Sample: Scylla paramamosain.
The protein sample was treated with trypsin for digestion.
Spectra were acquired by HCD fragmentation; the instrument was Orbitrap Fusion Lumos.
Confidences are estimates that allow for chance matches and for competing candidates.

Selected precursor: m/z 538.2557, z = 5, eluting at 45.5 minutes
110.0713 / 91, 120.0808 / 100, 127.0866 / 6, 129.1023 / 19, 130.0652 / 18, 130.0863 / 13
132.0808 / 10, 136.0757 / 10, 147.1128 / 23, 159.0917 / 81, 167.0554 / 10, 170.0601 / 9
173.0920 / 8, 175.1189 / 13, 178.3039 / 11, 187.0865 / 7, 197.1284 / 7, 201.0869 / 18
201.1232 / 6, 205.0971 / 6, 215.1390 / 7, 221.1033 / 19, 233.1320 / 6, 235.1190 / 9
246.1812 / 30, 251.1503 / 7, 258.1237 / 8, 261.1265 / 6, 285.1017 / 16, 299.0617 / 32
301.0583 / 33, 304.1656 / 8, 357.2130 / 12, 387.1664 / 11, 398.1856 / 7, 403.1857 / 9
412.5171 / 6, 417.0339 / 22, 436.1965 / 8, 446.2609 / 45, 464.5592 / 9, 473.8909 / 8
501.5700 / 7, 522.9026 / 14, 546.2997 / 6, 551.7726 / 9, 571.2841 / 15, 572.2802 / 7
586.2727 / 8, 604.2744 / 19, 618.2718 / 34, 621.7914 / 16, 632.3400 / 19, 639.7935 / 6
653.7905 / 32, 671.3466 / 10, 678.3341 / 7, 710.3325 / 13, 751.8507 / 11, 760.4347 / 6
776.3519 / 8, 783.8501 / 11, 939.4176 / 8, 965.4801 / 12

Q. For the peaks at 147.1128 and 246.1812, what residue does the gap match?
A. Taking the difference yields 99.0684, in agreement with valine (V), residue mass 99.0684.

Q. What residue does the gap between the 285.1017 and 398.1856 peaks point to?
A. The gap equals 113.0839 and corresponds to leucine or isoleucine (L/I), which has a residue mass of 113.0841.

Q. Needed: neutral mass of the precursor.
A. The m/z less the proton mass (1.00728), all multiplied by 5, is 2686.242 Da.

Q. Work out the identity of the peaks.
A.
* 120.0808 = immonium F
* 110.0713 = immonium H
* 159.0917 = immonium W
* 446.2609 = y4
* 618.2718 = b9^2
* 653.7905 = b10^2
* 246.1812 = y2
* 147.1128 = y1
* 632.3400 = y5
* 129.1023 = y1-H2O
* 221.1033 = b2-CH4SO
* 201.0869 = AE internal
* 285.1017 = b2
* 522.9026 = b12^3
* 710.3325 = b11^2
* 130.0863 = y1-NH3
* 357.2130 = y3-H2O
* 387.1664 = WAE internal
* 783.8501 = b12^2
* 258.1237 = WA internal
* 173.0920 = AE-CO internal
* 436.1965 = b10^3
* 586.2727 = ENRW internal
* 473.8909 = b11^3
* 398.1856 = b3
* 251.1503 = HI internal
* 261.1265 = IM[Oxidation] internal
* 412.5171 = b9^3
* 233.1320 = IM[Oxidation]-CO internal

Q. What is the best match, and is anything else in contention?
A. M[Oxidation]HIDENRWHAIM[Oxidation]IDNFWAEVK 99%